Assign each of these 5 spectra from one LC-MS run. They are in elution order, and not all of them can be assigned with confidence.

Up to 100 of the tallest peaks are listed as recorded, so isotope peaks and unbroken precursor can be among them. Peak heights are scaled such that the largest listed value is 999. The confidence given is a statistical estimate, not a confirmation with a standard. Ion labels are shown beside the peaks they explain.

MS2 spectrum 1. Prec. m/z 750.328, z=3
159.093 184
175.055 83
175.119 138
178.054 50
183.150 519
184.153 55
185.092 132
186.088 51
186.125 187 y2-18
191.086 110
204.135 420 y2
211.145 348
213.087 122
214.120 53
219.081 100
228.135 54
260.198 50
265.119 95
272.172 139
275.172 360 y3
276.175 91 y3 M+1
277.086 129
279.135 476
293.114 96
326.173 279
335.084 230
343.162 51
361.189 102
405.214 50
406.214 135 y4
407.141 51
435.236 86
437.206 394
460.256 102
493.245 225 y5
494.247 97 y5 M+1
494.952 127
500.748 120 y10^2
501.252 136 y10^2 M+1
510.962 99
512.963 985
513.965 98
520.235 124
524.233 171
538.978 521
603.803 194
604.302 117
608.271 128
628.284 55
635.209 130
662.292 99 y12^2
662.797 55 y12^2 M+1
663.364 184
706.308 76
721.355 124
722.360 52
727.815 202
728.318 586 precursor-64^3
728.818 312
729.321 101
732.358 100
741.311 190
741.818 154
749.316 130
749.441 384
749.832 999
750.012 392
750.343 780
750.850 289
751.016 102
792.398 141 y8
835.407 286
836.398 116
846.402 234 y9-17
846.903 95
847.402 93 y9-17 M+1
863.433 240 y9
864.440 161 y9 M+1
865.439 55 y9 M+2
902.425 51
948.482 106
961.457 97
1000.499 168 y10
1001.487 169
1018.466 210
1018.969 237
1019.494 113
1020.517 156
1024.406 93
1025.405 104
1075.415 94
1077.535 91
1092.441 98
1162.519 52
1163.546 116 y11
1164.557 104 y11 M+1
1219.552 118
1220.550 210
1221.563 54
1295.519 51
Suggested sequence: C[Carbamidomethyl]GRC[Carbamidomethyl]DKM[Oxidation]C[Carbamidomethyl]YHAEGISMAGK as its M+2 isotope
How sure: 90%
Other candidates: n/a
PTMs: carbamidomethylation on C1, carbamidomethylation on C4, oxidation on M7 and carbamidomethylation on C8; Matched intensity: 21%; Bonds covered: 9 of 18; Taxon: Nematostella vectensis

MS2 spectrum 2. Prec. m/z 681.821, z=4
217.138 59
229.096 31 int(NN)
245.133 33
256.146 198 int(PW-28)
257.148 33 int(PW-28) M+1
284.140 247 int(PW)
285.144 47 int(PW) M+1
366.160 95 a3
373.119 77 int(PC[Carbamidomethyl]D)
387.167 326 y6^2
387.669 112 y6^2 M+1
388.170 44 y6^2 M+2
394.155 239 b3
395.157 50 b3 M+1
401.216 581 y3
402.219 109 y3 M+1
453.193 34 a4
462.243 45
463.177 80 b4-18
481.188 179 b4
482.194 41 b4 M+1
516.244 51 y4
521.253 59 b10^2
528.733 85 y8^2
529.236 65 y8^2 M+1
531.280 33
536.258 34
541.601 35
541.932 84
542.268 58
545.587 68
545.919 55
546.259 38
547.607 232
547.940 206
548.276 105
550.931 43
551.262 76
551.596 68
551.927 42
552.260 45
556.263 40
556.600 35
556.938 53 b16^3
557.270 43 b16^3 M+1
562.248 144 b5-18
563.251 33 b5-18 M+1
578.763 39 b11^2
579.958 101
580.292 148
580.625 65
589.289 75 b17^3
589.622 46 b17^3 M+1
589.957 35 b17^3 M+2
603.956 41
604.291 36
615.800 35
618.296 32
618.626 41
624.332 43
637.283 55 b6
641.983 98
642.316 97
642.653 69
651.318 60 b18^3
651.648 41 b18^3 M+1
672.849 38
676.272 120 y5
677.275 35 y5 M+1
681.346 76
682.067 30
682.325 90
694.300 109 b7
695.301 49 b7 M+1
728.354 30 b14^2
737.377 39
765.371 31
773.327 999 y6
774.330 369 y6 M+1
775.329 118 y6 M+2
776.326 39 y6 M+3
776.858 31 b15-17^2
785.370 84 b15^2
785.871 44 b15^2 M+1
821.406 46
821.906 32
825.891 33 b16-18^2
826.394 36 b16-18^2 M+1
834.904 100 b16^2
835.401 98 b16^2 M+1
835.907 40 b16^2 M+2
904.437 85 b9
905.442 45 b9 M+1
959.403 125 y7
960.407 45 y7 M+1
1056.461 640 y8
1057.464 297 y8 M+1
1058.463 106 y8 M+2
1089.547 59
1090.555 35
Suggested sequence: C[Pyro-carbamidomethyl]LHSVGGPLHDGKNNVPWPC[Carbamidomethyl]DPER
How sure: 70%
Other candidates: none of these (30%)

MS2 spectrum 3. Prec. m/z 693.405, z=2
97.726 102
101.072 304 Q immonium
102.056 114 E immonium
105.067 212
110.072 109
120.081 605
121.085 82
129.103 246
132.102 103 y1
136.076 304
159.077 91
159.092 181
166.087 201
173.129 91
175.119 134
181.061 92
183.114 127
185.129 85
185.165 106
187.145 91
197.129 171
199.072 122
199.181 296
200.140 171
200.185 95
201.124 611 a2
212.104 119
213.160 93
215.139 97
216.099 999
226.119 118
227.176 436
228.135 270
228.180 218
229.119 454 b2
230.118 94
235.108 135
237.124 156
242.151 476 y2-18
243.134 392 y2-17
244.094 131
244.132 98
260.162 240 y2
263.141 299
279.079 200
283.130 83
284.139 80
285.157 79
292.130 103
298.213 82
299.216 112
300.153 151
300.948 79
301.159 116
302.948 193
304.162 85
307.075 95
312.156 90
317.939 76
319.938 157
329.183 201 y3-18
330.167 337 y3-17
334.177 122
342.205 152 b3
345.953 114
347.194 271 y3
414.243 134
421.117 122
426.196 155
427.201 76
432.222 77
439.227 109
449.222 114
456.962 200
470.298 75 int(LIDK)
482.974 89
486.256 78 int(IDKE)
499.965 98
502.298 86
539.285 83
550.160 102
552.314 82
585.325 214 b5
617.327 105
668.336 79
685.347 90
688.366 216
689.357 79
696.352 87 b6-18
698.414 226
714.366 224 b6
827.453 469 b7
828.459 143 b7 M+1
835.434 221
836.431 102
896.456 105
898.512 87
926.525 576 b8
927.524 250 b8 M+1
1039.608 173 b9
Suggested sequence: DLIDKEIVISQL
How sure: 99%
Other candidates: n/a
PTMs: none; Matched intensity: 33%; Bonds covered: 9 of 11; Taxon: Nematostella vectensis; Peptide ends: one end was not made by the enzyme

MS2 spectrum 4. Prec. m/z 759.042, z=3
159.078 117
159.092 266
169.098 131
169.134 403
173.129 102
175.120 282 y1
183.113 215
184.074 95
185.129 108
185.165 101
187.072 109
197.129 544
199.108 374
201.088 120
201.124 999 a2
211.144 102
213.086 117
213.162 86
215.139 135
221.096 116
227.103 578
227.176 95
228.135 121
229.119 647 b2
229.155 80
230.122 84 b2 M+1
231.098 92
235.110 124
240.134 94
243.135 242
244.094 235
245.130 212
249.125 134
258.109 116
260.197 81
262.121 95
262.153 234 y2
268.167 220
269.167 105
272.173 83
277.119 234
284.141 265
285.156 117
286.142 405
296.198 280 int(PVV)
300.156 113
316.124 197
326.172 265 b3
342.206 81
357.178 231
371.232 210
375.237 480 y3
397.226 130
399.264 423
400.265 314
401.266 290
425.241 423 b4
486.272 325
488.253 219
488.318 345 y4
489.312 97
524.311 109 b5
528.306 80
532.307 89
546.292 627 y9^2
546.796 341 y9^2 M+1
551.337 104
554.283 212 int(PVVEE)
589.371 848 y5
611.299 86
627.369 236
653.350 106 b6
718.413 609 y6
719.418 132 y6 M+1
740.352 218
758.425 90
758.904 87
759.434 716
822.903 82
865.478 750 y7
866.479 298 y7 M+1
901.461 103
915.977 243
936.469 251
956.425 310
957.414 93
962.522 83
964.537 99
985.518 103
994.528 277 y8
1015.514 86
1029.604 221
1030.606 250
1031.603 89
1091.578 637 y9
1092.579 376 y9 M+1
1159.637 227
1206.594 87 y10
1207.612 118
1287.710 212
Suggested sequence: DLPVVEEGETDPEFETILSR
How sure: 99%
Other candidates: n/a
PTMs: none; Matched intensity: 41%; Bonds covered: 15 of 19; Taxon: Nematostella vectensis; Peptide ends: one end was not made by the enzyme

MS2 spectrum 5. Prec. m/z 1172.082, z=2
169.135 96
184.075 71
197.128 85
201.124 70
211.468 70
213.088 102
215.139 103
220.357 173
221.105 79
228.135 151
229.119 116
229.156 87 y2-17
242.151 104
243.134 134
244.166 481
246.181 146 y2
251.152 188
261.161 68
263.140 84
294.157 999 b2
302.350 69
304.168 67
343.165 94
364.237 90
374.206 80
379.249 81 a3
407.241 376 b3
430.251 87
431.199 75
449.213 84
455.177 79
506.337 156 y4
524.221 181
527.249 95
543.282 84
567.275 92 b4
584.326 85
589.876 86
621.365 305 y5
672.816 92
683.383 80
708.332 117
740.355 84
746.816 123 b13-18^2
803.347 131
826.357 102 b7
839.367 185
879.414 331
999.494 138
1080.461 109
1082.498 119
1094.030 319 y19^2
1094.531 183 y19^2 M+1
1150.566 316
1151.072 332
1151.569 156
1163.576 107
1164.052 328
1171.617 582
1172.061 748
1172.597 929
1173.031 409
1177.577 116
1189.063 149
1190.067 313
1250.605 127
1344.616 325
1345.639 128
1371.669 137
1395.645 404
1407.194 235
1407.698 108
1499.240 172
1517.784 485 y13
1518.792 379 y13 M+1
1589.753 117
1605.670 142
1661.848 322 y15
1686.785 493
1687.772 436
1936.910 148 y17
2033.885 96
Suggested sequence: [Carbamyl]-IHIC[Carbamidomethyl]DGSPEENQSLVDFLVK
How sure: 40%
Other candidates: none of these (60%)

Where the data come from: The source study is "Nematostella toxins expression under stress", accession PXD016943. Biological source: Nematostella vectensis. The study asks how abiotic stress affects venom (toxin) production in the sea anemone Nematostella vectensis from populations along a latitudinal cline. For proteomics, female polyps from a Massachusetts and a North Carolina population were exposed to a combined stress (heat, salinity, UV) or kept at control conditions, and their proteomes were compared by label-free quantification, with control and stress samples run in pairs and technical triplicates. Recorded for this sample: material: whole polyps (3 females pooled); strain: North Carolina population; treatment: control (20 °C, normal conditions). The peptides result from digestion with trypsin. Spectra were recorded on Q Exactive using HCD fragmentation.